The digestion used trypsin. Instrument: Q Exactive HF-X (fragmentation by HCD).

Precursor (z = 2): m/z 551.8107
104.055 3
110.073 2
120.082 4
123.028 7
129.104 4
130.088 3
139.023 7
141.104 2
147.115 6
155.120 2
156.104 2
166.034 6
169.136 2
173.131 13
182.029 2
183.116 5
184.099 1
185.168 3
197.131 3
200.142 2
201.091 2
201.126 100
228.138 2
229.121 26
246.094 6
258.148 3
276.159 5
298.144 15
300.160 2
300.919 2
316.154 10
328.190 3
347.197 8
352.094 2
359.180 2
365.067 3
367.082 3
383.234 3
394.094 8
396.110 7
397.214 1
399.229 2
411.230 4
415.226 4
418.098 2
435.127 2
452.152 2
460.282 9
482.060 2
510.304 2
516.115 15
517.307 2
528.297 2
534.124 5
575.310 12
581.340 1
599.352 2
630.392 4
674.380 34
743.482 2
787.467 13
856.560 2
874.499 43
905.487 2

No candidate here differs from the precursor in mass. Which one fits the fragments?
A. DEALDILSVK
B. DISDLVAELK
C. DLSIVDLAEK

DLSIVDLAEK, option C. Ion matches (b and y): 1 for A, 6 for B and 10 for C.

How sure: very strong
Peak assignments: y(1) = 147.12, y(2) = 276.16, y(3) = 347.20, y(4) = 460.28, y(5) = 575.31, y(6) = 674.38, y(7) = 787.47, y(8) = 874.50, b(2) = 229.12, b(3) = 316.15, y(1)-H2O = 129.10, y(1)-NH3 = 130.09, y(2)-H2O = 258.15, b(3)-H2O = 298.14, b(4)-H2O = 411.23, a(2) = 201.13, int. AE = 201.09, int. DLA = 300.16, int. IVD = 328.19, int. VDLA = 399.23, int. SIVD = 415.23
Likely co-fragmented peptide: MNLLIEAAVK, 2+, precursor 551.33. Ions: b(2) = 246.09, b(3) = 359.18, y(5) = 517.31, y(6) = 630.39, y(8) = 856.56